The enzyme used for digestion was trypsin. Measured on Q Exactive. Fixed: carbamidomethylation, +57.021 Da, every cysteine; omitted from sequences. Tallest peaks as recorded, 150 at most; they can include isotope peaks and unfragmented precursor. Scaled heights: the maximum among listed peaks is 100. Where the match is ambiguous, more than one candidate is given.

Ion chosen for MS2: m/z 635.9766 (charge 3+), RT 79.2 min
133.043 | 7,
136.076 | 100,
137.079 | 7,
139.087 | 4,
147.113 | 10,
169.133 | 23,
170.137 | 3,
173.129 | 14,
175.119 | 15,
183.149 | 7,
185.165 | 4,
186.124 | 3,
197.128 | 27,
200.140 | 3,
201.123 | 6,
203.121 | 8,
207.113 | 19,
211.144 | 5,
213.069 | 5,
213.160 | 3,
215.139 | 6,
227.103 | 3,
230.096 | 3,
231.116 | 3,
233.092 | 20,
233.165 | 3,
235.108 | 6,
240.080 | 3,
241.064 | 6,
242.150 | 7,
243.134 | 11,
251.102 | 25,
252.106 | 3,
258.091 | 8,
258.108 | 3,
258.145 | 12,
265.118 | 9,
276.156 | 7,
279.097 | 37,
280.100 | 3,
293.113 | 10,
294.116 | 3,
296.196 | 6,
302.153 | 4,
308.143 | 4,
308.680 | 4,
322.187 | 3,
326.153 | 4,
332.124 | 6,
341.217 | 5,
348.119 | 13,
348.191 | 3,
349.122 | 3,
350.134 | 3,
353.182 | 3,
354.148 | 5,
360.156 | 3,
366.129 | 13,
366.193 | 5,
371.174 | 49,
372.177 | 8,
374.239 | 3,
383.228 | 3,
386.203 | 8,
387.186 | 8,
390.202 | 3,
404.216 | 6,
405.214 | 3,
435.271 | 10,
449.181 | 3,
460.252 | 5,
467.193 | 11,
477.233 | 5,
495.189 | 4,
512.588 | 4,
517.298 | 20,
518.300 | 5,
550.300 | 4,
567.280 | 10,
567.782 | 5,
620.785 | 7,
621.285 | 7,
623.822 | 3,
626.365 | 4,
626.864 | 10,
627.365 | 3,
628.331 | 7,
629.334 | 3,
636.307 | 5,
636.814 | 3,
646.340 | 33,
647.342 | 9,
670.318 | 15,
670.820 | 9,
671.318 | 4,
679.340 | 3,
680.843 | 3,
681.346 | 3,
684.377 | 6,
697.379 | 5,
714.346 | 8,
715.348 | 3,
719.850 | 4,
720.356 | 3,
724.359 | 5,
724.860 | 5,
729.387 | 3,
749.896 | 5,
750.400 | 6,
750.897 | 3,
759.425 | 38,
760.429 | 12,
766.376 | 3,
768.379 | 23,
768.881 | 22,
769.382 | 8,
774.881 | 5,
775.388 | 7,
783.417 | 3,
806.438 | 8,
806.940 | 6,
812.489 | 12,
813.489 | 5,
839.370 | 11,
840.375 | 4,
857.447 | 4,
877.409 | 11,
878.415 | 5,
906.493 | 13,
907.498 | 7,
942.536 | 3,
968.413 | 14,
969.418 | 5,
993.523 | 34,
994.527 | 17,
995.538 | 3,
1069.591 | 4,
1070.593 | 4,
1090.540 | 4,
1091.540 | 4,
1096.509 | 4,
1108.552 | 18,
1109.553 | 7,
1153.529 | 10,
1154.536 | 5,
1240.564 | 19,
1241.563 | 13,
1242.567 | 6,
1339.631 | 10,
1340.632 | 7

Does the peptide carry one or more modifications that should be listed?
None.

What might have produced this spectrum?
CPIPVVSGKECEDIFR [almost certain]

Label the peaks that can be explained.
[(133.043, "a1"), (175.119, "y1"), (230.096, "a2"), (240.080, "b2-H2O"), (258.091, "b2"), (296.196, "internal PVV"), (322.187, "y2"), (371.174, "b3"), (372.177, "b3 M+1"), (383.228, "internal PVVS"), (435.271, "y3"), (512.588, "y13^3"), (550.300, "y4"), (620.785, "y10^2"), (621.285, "y10^2 M+1"), (670.318, "y11^2"), (670.820, "y11^2 M+1"), (671.318, "y11^2 M+2"), (679.340, "y5"), (719.850, "y12^2"), (720.356, "y12^2 M+1"), (768.379, "y13^2"), (768.881, "y13^2 M+1"), (769.382, "y13^2 M+2"), (839.370, "y6"), (840.375, "y6 M+1"), (968.413, "y7"), (969.418, "y7 M+1"), (1096.509, "y8"), (1153.529, "y9"), (1154.536, "y9 M+1"), (1240.564, "y10"), (1241.563, "y10 M+1"), (1242.567, "y10 M+2"), (1339.631, "y11"), (1340.632, "y11 M+1")]